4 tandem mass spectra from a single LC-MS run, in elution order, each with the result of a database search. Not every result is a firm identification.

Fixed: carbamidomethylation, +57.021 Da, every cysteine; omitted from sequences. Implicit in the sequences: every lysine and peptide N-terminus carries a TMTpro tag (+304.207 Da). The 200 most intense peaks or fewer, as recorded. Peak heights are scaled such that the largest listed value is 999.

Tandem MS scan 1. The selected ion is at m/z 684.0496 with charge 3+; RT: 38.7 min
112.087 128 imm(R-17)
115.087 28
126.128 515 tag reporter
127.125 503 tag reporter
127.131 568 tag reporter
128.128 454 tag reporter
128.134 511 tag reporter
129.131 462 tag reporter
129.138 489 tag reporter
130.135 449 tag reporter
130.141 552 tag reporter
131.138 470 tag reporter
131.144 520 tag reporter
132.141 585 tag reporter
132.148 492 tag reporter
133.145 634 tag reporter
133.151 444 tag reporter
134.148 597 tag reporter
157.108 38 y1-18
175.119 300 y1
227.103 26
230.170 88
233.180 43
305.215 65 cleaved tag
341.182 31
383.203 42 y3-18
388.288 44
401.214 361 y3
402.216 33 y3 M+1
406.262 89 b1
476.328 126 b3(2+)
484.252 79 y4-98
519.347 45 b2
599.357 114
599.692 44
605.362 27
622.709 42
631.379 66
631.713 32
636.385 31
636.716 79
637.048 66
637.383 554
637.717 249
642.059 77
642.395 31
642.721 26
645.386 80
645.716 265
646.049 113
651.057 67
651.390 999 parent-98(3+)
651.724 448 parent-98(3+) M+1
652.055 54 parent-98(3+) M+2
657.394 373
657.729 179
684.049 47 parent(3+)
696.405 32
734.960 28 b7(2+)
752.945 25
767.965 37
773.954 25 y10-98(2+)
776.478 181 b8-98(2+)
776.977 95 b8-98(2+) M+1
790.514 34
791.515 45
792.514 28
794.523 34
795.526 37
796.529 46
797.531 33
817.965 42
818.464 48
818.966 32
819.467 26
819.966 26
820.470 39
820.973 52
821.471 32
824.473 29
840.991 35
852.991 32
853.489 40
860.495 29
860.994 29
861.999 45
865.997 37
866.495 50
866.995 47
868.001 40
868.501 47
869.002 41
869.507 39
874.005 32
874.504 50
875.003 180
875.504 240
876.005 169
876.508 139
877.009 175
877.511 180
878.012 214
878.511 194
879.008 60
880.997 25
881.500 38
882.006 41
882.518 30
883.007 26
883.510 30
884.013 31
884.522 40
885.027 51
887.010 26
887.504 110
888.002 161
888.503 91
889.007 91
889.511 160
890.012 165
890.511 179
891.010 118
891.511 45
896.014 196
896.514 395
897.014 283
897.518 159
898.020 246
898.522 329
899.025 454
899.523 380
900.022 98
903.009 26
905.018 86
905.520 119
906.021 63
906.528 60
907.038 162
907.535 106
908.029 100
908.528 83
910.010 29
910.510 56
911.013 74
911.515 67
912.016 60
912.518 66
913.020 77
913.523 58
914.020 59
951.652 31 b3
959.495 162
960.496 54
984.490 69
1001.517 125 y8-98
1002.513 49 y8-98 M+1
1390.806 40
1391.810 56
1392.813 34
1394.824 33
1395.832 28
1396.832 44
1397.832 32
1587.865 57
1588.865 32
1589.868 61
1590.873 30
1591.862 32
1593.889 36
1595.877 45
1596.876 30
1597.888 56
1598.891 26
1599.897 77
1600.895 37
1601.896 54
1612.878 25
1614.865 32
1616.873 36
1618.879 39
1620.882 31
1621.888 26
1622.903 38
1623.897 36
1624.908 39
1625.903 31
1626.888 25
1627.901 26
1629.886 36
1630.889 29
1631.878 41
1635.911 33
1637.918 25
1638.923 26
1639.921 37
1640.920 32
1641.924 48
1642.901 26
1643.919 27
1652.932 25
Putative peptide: TLKPTYRT(ph)PER
Certainty: 99%
Other contenders: none
Explained intensity: 48%
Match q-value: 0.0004

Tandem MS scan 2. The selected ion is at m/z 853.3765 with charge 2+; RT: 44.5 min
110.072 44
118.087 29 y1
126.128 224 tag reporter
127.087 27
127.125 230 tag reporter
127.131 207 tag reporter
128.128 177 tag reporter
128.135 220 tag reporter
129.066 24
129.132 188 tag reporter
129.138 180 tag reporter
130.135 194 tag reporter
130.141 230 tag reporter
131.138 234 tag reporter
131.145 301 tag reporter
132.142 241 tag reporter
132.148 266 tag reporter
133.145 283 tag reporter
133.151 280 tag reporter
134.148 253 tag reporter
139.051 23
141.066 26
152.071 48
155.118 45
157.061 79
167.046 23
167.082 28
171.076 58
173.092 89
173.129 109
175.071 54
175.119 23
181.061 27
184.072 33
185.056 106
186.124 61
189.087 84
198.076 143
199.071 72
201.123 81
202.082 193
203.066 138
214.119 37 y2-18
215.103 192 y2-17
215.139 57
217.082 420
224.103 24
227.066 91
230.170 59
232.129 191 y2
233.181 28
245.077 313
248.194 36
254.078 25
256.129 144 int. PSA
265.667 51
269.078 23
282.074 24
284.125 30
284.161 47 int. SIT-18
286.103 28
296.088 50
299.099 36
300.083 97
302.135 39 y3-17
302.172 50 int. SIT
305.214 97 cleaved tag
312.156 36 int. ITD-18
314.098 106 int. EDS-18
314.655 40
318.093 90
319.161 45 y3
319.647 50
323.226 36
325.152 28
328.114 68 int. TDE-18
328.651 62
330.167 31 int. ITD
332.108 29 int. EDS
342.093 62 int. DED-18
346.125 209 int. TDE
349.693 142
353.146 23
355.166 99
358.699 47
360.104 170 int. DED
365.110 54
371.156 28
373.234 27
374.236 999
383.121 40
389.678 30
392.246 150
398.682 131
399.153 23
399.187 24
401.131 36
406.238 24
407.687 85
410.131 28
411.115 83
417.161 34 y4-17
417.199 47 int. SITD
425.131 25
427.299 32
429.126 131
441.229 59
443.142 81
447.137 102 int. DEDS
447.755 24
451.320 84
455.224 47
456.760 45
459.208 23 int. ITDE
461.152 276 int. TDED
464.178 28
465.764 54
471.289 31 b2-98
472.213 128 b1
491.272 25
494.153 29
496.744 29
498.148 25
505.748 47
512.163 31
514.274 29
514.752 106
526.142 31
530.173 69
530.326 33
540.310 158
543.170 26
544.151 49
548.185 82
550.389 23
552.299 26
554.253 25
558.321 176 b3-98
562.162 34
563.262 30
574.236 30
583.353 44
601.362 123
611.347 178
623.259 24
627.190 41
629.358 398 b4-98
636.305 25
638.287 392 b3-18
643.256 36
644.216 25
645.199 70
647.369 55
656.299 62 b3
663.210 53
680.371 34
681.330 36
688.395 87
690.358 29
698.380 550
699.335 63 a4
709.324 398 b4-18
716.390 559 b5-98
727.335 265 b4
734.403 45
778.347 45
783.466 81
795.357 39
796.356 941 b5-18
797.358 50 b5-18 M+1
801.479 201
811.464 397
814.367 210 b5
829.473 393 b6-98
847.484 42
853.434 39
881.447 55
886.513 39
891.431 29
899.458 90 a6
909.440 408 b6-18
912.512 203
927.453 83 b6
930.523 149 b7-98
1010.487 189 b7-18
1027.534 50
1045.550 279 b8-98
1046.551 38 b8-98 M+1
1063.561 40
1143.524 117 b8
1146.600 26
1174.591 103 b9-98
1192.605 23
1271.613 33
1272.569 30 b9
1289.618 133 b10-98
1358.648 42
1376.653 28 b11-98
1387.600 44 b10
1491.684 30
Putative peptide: S(ph)PSASITDEDSNV
Certainty: 99%
Other contenders: none
Explained intensity: 54%
Species: Homo sapiens

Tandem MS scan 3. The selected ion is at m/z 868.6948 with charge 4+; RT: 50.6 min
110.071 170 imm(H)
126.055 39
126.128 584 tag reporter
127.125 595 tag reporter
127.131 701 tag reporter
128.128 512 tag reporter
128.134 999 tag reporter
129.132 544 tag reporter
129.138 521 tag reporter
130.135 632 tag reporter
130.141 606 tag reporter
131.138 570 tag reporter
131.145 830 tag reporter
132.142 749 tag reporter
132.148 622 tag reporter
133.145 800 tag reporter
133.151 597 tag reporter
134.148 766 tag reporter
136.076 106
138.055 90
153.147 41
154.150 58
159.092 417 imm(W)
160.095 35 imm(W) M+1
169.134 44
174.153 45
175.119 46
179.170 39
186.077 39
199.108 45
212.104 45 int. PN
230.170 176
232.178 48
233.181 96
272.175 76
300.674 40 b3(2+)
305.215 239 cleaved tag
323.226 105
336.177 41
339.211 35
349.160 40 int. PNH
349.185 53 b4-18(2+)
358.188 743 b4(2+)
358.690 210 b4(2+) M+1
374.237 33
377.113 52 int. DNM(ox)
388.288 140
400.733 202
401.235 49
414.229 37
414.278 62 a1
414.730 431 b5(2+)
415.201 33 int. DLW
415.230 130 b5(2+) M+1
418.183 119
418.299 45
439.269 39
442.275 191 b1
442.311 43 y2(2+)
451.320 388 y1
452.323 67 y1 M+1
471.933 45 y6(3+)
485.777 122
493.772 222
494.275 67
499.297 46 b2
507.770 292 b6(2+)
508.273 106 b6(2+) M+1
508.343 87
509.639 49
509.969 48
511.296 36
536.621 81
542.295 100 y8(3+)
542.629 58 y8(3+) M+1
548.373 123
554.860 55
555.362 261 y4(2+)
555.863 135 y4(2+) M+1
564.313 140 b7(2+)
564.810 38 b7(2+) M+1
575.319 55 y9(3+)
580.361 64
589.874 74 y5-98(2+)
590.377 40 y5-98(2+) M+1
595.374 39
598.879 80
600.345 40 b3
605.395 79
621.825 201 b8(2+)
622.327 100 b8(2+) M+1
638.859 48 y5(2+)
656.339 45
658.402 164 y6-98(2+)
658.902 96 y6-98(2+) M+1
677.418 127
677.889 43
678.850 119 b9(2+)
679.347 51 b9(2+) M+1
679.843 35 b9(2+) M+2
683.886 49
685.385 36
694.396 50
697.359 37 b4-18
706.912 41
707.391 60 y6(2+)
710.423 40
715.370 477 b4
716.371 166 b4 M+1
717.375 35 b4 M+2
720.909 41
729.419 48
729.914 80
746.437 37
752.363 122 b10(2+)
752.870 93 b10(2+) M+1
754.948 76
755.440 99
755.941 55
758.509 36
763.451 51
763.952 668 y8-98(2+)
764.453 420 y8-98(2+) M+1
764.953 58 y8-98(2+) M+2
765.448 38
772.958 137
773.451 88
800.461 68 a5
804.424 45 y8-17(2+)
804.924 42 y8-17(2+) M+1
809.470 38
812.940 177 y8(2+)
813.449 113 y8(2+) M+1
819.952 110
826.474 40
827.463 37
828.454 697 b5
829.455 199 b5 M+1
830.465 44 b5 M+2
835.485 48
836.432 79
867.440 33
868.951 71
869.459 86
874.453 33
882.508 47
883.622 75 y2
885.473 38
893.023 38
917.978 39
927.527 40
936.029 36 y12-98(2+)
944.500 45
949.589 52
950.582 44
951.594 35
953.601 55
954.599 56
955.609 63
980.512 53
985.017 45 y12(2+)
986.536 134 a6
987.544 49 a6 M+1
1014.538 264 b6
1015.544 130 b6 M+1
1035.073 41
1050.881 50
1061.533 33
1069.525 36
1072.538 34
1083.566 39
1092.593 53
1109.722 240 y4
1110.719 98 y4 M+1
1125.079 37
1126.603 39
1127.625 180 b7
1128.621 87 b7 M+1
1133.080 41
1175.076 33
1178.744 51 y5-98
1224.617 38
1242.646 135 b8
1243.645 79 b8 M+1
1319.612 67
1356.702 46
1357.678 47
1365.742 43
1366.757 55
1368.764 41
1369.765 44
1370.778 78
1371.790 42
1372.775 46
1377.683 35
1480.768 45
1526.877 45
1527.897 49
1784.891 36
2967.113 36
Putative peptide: HGTDLWIDNM(ox)SSAVPNHS(ph)PEKK
Certainty: 99%
Other contenders: none
Explained intensity: 76%
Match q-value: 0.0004
Species: Homo sapiens

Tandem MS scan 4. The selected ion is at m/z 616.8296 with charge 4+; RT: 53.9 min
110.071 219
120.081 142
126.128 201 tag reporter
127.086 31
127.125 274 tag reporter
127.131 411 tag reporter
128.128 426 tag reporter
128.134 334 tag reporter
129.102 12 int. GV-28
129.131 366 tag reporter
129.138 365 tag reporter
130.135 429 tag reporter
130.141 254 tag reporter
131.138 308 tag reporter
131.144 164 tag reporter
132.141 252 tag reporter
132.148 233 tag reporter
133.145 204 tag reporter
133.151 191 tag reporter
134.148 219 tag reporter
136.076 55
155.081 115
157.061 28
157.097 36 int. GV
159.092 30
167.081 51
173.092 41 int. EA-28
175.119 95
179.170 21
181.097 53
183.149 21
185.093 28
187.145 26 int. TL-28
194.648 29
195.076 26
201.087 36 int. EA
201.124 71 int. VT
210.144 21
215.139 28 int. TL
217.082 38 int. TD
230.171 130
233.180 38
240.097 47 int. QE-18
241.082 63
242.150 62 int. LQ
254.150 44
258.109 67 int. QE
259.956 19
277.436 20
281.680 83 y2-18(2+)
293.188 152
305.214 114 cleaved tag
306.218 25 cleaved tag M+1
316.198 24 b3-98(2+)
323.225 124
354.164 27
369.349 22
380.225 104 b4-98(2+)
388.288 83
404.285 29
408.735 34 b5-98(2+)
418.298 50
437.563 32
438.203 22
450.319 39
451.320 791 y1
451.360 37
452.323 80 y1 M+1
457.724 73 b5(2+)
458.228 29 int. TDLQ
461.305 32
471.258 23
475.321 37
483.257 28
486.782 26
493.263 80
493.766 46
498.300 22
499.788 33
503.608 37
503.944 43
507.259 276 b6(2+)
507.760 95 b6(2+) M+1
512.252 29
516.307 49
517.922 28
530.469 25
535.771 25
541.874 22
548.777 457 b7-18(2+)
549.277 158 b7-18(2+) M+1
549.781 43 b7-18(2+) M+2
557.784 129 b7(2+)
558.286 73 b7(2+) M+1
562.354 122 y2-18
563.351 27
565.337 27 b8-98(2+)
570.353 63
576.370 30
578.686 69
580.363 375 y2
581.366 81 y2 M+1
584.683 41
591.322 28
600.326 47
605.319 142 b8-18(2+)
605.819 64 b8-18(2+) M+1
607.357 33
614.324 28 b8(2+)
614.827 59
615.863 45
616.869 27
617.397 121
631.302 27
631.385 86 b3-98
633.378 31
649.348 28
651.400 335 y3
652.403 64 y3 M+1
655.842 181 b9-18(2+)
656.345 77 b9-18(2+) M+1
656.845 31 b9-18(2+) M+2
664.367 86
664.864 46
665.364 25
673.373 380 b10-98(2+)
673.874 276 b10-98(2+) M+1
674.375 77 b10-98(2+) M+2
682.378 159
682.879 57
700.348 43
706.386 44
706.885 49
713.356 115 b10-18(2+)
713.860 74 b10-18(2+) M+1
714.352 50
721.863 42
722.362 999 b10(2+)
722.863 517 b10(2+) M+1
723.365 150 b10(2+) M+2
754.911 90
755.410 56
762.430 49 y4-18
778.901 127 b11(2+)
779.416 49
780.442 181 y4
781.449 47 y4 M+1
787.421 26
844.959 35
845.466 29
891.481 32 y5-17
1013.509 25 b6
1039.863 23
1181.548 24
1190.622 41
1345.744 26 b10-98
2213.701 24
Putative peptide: RS(ph)TQGVTLTDLQEAEK
Certainty: 50%
Other contenders: RST(ph)QGVTLTDLQEAEK (45%)
These differ only in where the modification sits.
Species: Homo sapiens

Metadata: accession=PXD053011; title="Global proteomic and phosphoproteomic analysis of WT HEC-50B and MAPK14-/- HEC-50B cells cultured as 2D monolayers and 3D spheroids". Sample species: Homo sapiens. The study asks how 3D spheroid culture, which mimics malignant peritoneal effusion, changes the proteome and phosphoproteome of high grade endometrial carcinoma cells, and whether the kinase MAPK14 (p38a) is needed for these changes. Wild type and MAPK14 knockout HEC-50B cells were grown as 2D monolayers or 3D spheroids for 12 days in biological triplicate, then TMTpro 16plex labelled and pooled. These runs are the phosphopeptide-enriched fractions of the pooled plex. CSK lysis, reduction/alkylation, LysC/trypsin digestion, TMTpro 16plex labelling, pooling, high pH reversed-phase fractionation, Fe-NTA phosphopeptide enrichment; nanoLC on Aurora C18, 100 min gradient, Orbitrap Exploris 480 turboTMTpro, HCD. Sample details: strain: HEC-50B; material: cells; time: 12 days culture; extract: phosphopeptides (Fe-NTA enrichment); mixed conditions: wild type and MAPK14 knockout, 2D monolayer and 3D spheroid; fraction: 2. The digesting enzyme was trypsin. Acquisition: HCD on Orbitrap Exploris 480.